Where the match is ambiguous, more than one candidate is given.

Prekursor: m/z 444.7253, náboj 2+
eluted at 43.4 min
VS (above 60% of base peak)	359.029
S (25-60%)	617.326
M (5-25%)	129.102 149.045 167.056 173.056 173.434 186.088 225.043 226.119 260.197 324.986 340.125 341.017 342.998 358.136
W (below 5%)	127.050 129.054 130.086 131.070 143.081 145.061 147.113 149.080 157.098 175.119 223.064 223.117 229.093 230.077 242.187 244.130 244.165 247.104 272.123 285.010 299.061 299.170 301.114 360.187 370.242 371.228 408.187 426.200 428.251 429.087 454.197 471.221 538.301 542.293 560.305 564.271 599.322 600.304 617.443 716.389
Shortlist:
- DGVGDGQLK | 99%
Error: +1.3 ppm
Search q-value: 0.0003
Protein match: Piwi-like protein 1 (Piwil1, Q9JMB7)
Fragment annotation:
- y1-H2O, 129.10
- y1-NH3, 130.09
- a2, 145.06
- y1, 147.11
- b2, 173.06
- internal GDG, 230.08
- y2-H2O, 242.19
- a3, 244.13
- y2, 260.20
- b3, 272.12
- internal GQL, 299.17
- internal DGQ, 301.11
- internal GDGQ, 358.14
- y3-H2O, 370.24
- y3-NH3, 371.23
- y4-NH3, 428.25
- y5-H2O, 542.29
- y5, 560.31
- y6-NH3, 600.30
- y6, 617.33
- y7, 716.39

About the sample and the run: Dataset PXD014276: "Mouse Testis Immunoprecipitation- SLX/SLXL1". Source species: Mus musculus. Proteolysis: trypsin. Fragmentation | HCD.